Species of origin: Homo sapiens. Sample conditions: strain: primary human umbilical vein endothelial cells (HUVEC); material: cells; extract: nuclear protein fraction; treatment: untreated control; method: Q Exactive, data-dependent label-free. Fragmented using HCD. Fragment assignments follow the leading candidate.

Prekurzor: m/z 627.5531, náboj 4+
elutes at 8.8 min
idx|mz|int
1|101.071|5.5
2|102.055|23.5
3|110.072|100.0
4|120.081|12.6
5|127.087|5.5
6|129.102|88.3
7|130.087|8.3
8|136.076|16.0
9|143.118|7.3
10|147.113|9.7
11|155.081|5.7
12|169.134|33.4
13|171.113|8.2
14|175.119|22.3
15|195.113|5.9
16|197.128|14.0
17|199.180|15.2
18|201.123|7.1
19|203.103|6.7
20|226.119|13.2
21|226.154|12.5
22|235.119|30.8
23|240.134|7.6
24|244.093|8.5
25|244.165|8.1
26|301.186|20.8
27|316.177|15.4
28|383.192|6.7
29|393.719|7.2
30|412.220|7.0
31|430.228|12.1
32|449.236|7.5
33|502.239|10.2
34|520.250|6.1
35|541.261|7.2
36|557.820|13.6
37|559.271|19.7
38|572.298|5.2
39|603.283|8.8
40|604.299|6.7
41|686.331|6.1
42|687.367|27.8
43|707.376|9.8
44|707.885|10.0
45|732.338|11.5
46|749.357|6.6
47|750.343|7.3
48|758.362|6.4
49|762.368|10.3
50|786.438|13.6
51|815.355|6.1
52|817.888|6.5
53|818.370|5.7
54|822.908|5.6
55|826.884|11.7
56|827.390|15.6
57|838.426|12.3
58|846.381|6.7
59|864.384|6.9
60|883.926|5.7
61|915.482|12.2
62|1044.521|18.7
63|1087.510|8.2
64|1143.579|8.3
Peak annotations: {"147.113": "y1 +K", "244.165": "y2 +P", "301.186": "y3 +G", "430.228": "y4 +E", "559.271": "y5 +E", "687.367": "y6 +K", "786.438": "y7 +V", "393.719": "y7^2+", "915.482": "y8 +E", "1044.521": "y9 +E", "1143.579": "y10 +V", "572.298": "y10^2+", "758.362": "y13^2+ +ENE", "1087.510": "y19^2+", "235.119": "b2 +HP", "520.250": "b5 +VAD", "750.343": "b7 +TE", "864.384": "b8 +N", "732.338": "b13^2+", "129.102": "y1-18", "130.087": "y1-17", "226.154": "y2-18", "412.220": "y4-18", "541.261": "y5-18", "449.236": "y8-18^2+", "749.357": "y13-18^2+", "316.177": "b3-18", "502.239": "b5-18", "603.283": "b6-18", "846.381": "b8-18", "127.087": "internal-GP-28", "143.118": "internal-VA-28", "155.081": "internal-GP", "169.134": "internal-PV-28", "171.113": "internal-VA", "197.128": "internal-PV", "244.093": "internal-EN", "383.192": "internal-PVAD", "102.055": "E immonium", "110.072": "H immonium"}
Rank 1: HPVADTENKENEVEEVKEEGPK
Posterior probability: 0.99
PTMs: none | Monoisotopic mass: 2506.1823 Da | Mass error: +0.4 ppm | Species: Homo sapiens | Neutral mass: 2506.183 Da